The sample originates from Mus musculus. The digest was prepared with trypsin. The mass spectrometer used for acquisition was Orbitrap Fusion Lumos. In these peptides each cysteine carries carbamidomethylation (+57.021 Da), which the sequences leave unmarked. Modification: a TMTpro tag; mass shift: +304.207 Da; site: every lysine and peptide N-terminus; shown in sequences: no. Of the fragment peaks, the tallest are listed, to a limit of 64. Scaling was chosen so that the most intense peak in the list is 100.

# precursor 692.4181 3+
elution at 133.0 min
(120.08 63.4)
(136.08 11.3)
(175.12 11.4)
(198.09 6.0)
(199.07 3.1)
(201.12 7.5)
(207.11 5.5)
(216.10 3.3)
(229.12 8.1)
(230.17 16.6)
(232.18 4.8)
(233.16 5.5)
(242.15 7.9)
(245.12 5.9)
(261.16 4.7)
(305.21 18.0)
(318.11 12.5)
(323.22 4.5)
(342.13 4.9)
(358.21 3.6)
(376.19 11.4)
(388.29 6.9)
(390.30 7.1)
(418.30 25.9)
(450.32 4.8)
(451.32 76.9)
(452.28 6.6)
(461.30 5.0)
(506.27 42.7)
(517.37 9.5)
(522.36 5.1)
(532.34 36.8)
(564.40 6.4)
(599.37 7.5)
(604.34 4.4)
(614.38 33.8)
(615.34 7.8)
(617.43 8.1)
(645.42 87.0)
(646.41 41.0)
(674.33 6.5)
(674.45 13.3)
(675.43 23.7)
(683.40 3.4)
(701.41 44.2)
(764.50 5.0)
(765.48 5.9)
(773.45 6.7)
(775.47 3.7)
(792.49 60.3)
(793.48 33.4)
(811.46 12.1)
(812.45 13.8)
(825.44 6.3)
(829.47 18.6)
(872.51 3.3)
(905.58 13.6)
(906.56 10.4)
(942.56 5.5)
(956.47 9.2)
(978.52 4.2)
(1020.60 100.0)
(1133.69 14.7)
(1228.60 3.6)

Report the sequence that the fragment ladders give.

For the precursor at m/z 692.4181 in charge state 3+, the neutral mass is 2074.232 Da.

y-ion ladder, read starting at the C-terminus, from H2O plus a proton (19.018):
y1 451.32: +432.30 = K(+304.21)
y2 614.38: +163.06 = Y
y3 701.41: +87.03 = S
y4 829.47: +128.06 = Q
y5 942.56: +113.09 = L/I
From the final y ion to the full peptide (MH+): 1132.68 = an unread stretch

b ladder from the N-terminus, baseline proton = 1.007:
b1 418.30: +417.29 = L/I with the terminal +304.21
b2 532.34: +114.04 = N
b3 645.42: +113.08 = L/I
b4 792.49: +147.07 = F
b5 905.58: +113.09 = L/I
b6 1020.60: +115.02 = D
b7 1133.69: +113.09 = L/I

The match is the peptide LNLFLDLLQSYK. Its calculated mass is 2074.232 Da. The masses do not tell L from I, so that choice is not read from the ladders.

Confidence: 0.99
Assignments: {"immonium F": 120.08, "immonium Y": 136.08, "QS-H2O internal": 198.09, "LD-CO internal": 201.12, "QS internal": 216.10, "LD internal": 229.12, "LF-CO internal": 233.16, "LQ internal": 242.15, "LF internal": 261.16, "tag ion": 305.21, "FLD internal": 376.19, "a1": 390.30, "b1": 418.30, "y1": 451.32, "b2": 532.34, "y2": 614.38, "a3": 617.43, "b3": 645.42, "y3-H2O": 683.40, "y3": 701.41, "a4": 764.50, "b4-NH3": 775.47, "b4": 792.49, "y4-H2O": 811.46, "y4-NH3": 812.45, "y4": 829.47, "b5": 905.58, "y5": 942.56, "b6": 1020.60, "b7": 1133.69}